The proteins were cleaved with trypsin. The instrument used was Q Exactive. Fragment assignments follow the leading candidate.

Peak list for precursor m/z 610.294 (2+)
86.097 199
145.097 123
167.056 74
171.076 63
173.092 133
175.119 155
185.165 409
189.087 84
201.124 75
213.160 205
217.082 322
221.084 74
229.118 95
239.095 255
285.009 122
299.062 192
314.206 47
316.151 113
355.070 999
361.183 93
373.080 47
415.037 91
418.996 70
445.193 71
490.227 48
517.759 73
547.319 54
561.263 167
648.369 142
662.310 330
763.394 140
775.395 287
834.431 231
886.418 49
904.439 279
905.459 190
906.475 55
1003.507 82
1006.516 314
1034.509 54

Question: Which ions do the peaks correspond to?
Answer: 175.12 (y1 +R) | 361.18 (y3 +GE) | 490.23 (y4 +E) | 561.26 (y5 +A) | 662.31 (y6 +T) | 775.40 (y7 +L) | 904.44 (y8 +E) | 1003.51 (y9 +V) | 217.08 (b2 +TD) | 316.15 (b3 +V) | 445.19 (b4 +E) | 189.09 (a2) | 86.10 (immonium L/I)

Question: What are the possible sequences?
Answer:
1. TDVELTAEGER, 0.99
Likely also present: LVTAADTATVTR, 2+, precursor 609.84. Ions: 213.16 (b2) | 314.21 (b3) | 547.32 (y5) | 648.37 (y6) | 763.39 (y7) | 834.43 (y8) | 1006.52 (y10)